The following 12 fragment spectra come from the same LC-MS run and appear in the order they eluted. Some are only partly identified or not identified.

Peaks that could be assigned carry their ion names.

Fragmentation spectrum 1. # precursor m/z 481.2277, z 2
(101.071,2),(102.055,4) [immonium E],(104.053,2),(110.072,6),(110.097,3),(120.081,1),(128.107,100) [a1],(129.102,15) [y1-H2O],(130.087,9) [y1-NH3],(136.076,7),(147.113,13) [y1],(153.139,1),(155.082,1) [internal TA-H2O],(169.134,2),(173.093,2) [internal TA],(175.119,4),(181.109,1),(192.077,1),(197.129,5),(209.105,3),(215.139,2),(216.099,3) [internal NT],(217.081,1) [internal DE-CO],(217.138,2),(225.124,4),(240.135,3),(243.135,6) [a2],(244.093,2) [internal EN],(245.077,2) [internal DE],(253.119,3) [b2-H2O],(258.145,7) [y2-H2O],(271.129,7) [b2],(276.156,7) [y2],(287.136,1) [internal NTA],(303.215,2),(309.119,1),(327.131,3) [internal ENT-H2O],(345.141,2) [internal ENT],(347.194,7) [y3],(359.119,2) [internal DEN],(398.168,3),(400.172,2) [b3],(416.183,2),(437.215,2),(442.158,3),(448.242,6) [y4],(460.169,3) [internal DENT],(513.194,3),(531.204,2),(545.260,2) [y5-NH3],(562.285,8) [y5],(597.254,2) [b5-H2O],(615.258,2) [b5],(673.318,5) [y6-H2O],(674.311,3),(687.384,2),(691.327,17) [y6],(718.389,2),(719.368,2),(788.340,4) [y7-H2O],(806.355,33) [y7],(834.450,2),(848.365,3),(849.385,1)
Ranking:
- (+42.01)-LDENTAEK (confidence 80%)
- another sequence or form (confidence 20%)
Neutral mass: 960.441 Da

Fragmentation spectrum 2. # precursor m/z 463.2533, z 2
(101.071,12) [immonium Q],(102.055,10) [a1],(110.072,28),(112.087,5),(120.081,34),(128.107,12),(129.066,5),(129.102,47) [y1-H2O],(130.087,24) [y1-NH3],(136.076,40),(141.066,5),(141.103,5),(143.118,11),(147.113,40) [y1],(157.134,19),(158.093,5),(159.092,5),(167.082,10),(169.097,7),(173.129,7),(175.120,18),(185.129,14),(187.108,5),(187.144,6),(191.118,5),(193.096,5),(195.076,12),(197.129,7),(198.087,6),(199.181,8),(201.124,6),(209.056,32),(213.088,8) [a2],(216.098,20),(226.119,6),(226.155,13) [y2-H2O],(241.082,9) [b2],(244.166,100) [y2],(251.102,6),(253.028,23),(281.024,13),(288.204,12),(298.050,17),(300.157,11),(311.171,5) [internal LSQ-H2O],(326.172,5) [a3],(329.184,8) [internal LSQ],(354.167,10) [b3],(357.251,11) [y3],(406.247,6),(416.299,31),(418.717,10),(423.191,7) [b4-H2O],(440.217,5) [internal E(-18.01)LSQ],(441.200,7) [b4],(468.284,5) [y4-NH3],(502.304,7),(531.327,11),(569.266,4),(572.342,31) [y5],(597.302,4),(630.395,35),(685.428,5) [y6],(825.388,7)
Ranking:
- EE(-18.01)LSQIPK (confidence 45%)
- E(-18.01)ELSQIPK (confidence 45%)
The fragments leave the site open.
Protein match: Ornithine aminotransferase (101738901, A0A8R2ASW3); Residues: 326-333; Taxon: Bombyx mori; Neutral mass: 924.492 Da

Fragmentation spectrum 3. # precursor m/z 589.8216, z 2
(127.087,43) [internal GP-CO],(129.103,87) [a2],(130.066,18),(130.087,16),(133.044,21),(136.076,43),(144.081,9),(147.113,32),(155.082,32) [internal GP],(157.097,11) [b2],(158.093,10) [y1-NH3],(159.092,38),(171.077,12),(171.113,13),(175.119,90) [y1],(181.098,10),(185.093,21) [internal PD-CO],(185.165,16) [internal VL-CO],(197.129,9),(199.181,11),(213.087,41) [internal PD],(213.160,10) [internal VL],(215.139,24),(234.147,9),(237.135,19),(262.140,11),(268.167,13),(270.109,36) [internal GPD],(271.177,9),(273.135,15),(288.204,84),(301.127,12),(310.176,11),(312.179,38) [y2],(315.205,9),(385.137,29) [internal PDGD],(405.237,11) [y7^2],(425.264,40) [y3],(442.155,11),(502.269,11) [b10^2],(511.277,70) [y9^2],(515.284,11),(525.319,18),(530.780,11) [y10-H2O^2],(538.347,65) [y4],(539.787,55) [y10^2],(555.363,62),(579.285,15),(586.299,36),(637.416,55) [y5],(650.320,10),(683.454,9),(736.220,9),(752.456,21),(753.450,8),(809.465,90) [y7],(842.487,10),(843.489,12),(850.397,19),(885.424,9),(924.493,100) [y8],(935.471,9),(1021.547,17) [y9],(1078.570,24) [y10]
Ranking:
- VGPDGDVLLHR isolated at M+1 (confidence 99%)
Calculated mass: 1176.6251 Da; Cleavages seen: 9 of 10; Neutral mass: 1177.629 Da (M+1 peak)

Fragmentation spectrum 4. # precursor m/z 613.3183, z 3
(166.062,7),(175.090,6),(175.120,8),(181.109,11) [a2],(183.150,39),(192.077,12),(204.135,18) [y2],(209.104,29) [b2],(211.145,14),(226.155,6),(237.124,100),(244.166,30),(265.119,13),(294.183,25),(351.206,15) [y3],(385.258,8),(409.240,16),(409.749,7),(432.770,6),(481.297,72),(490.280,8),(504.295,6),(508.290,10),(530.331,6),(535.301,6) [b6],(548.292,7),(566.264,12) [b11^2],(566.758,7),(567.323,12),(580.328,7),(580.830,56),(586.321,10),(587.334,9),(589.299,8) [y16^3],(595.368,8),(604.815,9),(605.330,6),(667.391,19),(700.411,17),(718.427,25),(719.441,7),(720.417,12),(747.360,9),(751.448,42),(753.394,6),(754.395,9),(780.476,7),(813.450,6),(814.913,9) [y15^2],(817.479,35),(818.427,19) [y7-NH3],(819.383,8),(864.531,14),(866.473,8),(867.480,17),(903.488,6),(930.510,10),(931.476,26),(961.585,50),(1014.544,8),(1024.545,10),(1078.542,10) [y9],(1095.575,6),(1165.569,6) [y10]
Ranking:
- AHGIGVHSQDEIIEFGK isolated at M+1 (confidence 65%)
- another sequence or form (confidence 35%)
Neutral mass: 1836.933 Da (M+1 peak)

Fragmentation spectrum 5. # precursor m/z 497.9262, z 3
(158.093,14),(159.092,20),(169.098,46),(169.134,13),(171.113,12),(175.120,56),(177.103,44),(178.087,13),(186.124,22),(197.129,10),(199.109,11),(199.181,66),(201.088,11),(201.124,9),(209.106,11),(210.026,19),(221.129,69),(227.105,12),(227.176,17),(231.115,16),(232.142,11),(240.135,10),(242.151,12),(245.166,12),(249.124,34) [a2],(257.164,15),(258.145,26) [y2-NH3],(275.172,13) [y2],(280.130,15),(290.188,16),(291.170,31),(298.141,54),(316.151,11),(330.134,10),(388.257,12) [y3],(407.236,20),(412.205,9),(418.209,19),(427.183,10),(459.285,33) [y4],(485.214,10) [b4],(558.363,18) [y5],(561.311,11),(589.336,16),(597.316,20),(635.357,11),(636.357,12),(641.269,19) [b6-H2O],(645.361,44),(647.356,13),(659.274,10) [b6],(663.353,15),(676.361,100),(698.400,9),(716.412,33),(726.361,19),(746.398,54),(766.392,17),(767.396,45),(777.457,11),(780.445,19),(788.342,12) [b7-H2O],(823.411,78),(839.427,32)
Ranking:
- (+42.01)-SFAHSSFQVALQK (confidence 35%)
- another sequence or form (confidence 65%)
Neutral mass: 1490.757 Da

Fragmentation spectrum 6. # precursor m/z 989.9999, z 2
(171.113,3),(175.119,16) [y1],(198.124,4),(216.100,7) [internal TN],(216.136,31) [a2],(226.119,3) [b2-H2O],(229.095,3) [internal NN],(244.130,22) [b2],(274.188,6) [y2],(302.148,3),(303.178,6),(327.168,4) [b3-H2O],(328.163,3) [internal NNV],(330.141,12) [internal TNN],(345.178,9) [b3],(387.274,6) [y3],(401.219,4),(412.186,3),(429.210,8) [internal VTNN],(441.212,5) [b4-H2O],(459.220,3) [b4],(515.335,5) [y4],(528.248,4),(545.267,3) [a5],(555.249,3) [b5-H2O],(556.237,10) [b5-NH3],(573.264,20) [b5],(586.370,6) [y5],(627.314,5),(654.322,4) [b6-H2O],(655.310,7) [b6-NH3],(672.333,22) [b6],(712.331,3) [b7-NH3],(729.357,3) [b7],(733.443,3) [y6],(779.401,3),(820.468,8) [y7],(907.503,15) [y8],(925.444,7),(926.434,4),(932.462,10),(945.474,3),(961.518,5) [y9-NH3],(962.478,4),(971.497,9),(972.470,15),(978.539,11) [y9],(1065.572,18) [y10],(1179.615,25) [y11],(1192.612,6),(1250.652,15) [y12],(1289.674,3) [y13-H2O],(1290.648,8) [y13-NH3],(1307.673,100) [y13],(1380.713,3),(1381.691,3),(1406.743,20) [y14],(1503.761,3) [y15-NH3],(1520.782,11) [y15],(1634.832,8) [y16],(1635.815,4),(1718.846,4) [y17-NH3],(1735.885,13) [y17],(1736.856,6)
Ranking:
- (+57.02)-SVTNNVGANSASSFAQLVR (confidence 25%)
- another sequence or form (confidence 75%)
Neutral mass: 1977.985 Da

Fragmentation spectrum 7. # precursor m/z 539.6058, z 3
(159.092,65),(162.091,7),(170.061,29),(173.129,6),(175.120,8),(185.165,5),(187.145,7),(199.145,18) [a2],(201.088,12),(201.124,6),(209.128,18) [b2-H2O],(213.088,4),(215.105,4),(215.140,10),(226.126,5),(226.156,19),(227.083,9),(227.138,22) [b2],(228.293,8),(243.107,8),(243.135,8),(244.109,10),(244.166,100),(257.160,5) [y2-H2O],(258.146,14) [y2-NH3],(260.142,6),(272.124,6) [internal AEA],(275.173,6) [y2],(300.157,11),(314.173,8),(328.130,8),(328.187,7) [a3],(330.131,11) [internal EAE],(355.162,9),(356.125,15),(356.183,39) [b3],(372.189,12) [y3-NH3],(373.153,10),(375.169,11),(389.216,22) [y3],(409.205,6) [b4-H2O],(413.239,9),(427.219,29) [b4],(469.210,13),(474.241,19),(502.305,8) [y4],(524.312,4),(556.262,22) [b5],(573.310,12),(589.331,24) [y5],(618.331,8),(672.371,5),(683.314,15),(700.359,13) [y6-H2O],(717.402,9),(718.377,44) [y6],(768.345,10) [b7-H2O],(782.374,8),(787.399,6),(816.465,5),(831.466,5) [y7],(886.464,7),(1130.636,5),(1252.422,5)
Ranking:
- (+42.01)-LAEAEETIESLNQK (confidence 90%)
Calculated mass: 1615.7941 Da; Cleavages seen: 10 of 13; Neutral mass: 1615.796 Da

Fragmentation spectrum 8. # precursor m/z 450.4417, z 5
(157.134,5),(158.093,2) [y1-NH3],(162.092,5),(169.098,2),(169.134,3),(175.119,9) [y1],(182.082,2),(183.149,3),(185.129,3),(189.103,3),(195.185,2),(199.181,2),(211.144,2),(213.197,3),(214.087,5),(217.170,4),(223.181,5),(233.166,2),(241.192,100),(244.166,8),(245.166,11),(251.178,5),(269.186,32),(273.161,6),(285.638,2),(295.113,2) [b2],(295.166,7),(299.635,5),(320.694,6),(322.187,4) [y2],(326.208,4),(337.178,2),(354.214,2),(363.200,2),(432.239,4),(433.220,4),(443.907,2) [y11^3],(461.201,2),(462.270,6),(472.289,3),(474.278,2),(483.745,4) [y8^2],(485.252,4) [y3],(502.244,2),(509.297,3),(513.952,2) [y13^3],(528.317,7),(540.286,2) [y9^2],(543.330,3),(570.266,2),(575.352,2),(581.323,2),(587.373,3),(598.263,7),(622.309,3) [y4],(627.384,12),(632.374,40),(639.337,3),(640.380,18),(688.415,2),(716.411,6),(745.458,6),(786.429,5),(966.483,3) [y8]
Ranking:
- FM(+15.99)IDGKPLHIISGSLHYFR isolated at M+1 (confidence 85%)
- another sequence or form (confidence 15%)
Calculated mass: 2246.1670 Da; Cleavages seen: 9 of 18; Neutral mass: 2247.172 Da (M+1 peak)

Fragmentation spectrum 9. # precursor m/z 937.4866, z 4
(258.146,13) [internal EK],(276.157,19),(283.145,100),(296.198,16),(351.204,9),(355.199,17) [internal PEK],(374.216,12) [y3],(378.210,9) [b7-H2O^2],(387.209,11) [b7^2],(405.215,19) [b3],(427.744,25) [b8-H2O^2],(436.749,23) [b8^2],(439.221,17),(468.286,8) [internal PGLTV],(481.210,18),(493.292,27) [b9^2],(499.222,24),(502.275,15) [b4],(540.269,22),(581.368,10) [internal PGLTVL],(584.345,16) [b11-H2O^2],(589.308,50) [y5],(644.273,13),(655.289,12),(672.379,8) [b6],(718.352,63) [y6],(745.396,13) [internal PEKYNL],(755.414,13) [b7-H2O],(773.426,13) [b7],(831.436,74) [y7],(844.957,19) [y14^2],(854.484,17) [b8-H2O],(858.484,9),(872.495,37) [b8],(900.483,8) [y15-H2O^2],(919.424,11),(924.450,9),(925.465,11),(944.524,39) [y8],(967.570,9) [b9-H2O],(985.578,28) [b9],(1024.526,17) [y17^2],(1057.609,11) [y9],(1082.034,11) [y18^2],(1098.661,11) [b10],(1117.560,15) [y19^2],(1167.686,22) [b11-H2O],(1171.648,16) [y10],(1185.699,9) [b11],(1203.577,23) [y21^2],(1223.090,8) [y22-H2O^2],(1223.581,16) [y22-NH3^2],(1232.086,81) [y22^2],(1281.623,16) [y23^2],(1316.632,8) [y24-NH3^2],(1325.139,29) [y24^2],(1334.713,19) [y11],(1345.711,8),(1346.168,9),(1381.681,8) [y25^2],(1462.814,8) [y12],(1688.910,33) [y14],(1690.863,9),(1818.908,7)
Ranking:
- (+42.01)-AKYPGLTVLLSVGGDADTEEPEKYNLLLESQQAR (confidence 55%)
- AK(+42.01)YPGLTVLLSVGGDADTEEPEKYNLLLESQQAR (confidence 10%)
- another sequence or form (confidence 35%)
The fragments leave the site open.
Neutral mass: 3745.917 Da

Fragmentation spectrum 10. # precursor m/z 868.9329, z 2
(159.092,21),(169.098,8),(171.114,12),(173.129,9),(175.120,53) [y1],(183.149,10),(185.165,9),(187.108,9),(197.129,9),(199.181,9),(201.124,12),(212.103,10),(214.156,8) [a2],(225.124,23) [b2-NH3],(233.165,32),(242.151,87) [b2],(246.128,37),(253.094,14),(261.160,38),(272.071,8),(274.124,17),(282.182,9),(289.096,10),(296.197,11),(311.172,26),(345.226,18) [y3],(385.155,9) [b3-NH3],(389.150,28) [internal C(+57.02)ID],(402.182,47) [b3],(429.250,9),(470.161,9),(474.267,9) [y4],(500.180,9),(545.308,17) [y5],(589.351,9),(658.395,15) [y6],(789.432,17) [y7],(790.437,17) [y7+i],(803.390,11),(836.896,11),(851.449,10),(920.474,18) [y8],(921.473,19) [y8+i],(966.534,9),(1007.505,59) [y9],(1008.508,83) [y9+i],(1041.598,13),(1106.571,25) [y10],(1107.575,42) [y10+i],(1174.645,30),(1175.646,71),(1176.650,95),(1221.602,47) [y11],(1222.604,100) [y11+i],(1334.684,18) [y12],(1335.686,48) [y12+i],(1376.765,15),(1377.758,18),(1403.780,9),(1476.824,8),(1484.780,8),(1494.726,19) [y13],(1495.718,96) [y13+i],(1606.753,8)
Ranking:
- IQC(+57.02)IDVSMMLAEAVR isolated at M+1 (confidence 99%)
Calculated mass: 1734.8467 Da; Cleavages seen: 12 of 14; Protein match: Ribose-phosphate pyrophosphokinase 2 (692963, Q2F5M9); Residues: 287-301; Taxon: Bombyx mori; Neutral mass: 1735.851 Da (M+1 peak)

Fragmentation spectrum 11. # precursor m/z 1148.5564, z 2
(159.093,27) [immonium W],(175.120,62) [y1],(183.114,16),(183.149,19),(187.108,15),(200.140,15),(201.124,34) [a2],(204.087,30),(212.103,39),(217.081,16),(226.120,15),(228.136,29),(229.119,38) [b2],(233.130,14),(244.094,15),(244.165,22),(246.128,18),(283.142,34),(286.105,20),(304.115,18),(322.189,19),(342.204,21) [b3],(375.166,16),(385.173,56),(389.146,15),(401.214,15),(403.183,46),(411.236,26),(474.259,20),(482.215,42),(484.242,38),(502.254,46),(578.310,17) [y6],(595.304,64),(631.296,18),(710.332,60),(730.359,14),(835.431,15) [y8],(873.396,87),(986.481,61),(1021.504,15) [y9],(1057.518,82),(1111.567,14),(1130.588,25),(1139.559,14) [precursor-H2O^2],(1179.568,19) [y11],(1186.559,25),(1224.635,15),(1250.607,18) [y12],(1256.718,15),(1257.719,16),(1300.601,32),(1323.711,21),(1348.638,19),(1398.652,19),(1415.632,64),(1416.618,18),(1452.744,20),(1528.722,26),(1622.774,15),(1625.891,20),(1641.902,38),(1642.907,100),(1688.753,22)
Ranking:
- IN(+0.98)LASGNNNFAGTWAWAAGFGR (confidence 70%)
- INLASGNNNFAGTWAWAAGFGR isolated at M+1 (confidence 10%)
- another sequence or form (confidence 20%)
Either deamidation, or the instrument picked a heavier isotope.
Neutral mass: 2295.098 Da

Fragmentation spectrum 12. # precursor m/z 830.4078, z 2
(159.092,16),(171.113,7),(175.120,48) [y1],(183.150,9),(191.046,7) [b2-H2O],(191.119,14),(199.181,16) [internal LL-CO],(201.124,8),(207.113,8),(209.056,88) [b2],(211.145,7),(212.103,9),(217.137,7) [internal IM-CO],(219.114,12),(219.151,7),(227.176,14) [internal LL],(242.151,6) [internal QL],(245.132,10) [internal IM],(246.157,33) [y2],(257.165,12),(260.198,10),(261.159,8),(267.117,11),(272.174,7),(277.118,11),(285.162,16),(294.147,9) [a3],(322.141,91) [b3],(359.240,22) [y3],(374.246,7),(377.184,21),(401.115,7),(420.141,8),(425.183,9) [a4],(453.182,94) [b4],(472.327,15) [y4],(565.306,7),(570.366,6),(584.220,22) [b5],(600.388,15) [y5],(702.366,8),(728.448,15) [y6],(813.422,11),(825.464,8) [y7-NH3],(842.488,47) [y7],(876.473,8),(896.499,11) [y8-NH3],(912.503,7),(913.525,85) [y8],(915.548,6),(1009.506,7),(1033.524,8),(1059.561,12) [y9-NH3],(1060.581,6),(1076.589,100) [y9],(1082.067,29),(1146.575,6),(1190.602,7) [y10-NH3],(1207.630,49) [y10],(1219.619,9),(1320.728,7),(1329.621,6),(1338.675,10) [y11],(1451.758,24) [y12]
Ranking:
- GEIMMYANQQLLAR plus a sodium ion in place of a proton (+21.982 Da), site not determined (confidence 90%)
Neutral mass: 1658.801 Da

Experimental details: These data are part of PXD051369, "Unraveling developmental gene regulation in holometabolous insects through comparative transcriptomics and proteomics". The sample comes from Bombyx mori. The peptides result from digestion with trypsin. Spectra from Orbitrap Exploris 480, fragmentation method HCD.